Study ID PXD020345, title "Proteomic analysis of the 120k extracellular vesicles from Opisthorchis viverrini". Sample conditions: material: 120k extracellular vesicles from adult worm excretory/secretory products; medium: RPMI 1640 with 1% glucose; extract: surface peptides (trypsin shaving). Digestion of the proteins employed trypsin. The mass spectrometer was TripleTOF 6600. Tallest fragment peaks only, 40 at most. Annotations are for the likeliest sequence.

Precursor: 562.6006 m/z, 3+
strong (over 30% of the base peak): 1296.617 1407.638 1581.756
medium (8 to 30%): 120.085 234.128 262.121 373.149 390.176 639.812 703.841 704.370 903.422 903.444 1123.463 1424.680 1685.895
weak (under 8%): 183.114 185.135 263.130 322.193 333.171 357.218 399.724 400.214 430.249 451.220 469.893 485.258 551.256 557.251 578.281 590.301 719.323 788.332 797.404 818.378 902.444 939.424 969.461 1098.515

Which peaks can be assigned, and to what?
322.193 = y2, 719.323 = y5, 969.461 = y7, 1098.515 = y8, 1296.617 = y10, 1424.680 = y11, 262.121 = b2, 390.176 = b3, 639.812 = y10-H2O(2+), 1407.638 = y11-NH3, 703.841 = y11-H2O(2+), 373.149 = b3-NH3, 234.128 = a2

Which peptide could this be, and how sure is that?
- NFQPTEHLEHMFR [good]

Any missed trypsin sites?
No.